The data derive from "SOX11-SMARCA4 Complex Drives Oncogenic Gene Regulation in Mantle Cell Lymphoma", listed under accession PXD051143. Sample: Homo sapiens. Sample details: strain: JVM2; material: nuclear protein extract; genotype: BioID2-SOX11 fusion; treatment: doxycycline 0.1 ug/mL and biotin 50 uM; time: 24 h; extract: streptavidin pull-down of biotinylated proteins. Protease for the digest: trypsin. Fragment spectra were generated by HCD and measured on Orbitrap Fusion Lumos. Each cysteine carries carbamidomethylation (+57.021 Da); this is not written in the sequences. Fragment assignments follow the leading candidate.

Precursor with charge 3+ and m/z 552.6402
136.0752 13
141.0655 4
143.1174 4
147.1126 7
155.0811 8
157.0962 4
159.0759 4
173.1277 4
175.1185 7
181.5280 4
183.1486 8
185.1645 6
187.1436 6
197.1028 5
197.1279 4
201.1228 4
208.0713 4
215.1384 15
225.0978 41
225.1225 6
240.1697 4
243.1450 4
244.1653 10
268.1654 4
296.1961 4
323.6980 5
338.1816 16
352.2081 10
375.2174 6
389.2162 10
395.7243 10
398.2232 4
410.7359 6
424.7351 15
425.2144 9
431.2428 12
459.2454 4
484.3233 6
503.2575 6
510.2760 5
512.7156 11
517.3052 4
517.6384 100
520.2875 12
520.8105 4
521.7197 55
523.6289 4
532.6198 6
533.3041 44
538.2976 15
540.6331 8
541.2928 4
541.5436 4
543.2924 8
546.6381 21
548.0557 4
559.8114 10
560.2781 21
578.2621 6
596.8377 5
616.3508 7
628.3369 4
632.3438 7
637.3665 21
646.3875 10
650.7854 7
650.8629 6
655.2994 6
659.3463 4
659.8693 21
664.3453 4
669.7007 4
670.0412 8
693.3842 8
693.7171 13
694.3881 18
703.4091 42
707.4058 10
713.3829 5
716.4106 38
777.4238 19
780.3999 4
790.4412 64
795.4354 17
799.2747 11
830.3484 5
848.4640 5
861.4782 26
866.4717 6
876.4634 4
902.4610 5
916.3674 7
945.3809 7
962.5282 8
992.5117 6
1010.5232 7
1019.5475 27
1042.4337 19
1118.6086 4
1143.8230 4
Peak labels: 790.4412 y8 | 533.3041 y5 | 703.4091 y7 | 225.0978 b2 | 716.4106 y15(2+) | 1019.5475 y11 | 861.4782 y9 | 659.8693 y14(2+) | 546.6381 precursor-H2O(3+) | 637.3665 b6 | 777.4238 b8-H2O | 694.3881 b7 | 795.4354 b8 | 338.1816 b3 | 538.2976 b5 | 424.7351 b9-H2O(2+) | 520.2875 b5-H2O | 431.2428 y9(2+) | 646.3875 y6 | 395.7243 y8(2+) | 559.8114 y12(2+) | 707.4058 y15-H2O(2+) | 389.2162 b8-H2O(2+) | 352.2081 y7(2+) | 425.2144 b4 | 962.5282 y10 | 1010.5232 b11 | 616.3508 y13(2+) | 147.1126 y1 | 992.5117 b11-H2O | 866.4717 b9 | 650.8629 y14-H2O(2+) | 848.4640 b9-H2O | 510.2760 y11(2+) | 197.1028 a2 | 323.6980 y6(2+) | 173.1277 int LS-CO | 159.0759 int GT | 243.1450 int NK | 201.1228 int LS | 141.0655 int GT-H2O | 398.2232 b8(2+) | 1118.6086 y12 | 523.6289 y16(3+) | 157.0962 int VG
Possible sequences:
1. SHLSLVGTASGLGSNKK, 99%
Monoisotopic mass: 1654.9002 Da
Mass error: -0.9 ppm
Share of listed intensity explained: 56%
Cleavages seen: 13 of 16
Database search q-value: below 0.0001
From protein: Ataxin-7-like protein 3 (ATXN7L3, Q14CW9)
Location: 313-329
Protein's organism: Homo sapiens
Observed mass: 1654.899 Da